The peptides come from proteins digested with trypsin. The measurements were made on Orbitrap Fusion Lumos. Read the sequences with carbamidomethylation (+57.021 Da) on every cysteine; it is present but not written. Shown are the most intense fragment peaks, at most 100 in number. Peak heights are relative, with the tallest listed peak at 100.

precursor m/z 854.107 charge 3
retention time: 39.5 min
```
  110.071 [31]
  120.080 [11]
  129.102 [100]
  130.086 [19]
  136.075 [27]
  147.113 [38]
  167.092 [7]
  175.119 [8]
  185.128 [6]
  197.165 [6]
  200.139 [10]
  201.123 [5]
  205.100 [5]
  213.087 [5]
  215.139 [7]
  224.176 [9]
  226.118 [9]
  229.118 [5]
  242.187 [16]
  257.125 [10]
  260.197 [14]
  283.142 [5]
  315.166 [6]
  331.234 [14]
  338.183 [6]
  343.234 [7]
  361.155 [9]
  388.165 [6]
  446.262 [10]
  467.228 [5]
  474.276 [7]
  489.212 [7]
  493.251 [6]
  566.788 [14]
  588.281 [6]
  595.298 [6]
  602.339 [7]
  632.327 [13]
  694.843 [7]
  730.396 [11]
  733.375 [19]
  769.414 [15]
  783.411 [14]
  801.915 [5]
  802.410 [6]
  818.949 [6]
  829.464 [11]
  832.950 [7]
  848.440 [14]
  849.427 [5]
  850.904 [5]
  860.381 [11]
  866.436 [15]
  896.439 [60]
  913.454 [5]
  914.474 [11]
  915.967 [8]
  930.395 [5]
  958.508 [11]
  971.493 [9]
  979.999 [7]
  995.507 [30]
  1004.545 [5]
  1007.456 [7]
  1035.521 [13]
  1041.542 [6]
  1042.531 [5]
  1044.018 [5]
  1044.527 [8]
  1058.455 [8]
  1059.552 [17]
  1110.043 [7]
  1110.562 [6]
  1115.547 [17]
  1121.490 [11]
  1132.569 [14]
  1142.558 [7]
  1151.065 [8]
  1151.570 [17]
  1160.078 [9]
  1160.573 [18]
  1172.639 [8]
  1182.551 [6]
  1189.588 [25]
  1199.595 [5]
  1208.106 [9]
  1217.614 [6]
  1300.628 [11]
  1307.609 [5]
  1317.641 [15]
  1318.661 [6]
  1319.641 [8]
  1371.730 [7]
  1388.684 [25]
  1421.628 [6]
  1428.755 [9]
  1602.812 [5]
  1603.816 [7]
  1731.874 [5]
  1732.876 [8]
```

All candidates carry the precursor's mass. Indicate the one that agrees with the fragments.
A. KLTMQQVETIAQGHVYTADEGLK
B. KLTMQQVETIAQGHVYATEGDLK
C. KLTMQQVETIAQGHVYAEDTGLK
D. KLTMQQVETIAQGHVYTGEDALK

Answer D: KLTMQQVETIAQGHVYTGEDALK.

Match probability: 0.99
Annotated peaks:
110.071 immonium H
129.102 y1-H2O
130.086 y1-NH3
136.075 immonium Y
147.113 y1
185.128 internal IA
201.123 internal VE-CO
215.139 internal LT
224.176 b2-H2O
229.118 internal VE
242.187 b2
257.125 internal QQ
260.197 y2
331.234 y3
343.234 b3
361.155 internal TMQ
388.165 internal MQQ
446.262 y4
474.276 b4
489.212 internal TMQQ
566.788 y10²⁺
595.298 y11²⁺
602.339 b5
632.327 y6
694.843 y13²⁺
730.396 b6
733.375 y7
783.411 b14²⁺
801.915 y15²⁺
802.410 y15²⁺ M+1
829.464 b7
832.950 b15²⁺
848.440 prec-NH3³⁺
866.436 y16²⁺
896.439 y8
914.474 b16²⁺
915.967 y17²⁺
958.508 b8
971.493 y18-NH3²⁺
979.999 y18²⁺
995.507 y9
1035.521 y19-NH3²⁺
1041.542 b9-H2O
1042.531 b9-NH3
1044.018 y19²⁺
1044.527 y19²⁺ M+1
1059.552 b9
1115.547 b20²⁺
1132.569 y10
1142.558 b21-NH3²⁺
1151.065 b21²⁺
1151.570 b21²⁺ M+1
1160.078 y21²⁺
1160.573 y21²⁺ M+1
1172.639 b10
1189.588 y11
1208.106 y22-NH3²⁺
1300.628 y12-NH3
1317.641 y12
1371.730 b12
1388.684 y13
1428.755 b13
1602.812 y15
1603.816 y15 M+1
1731.874 y16
1732.876 y16 M+1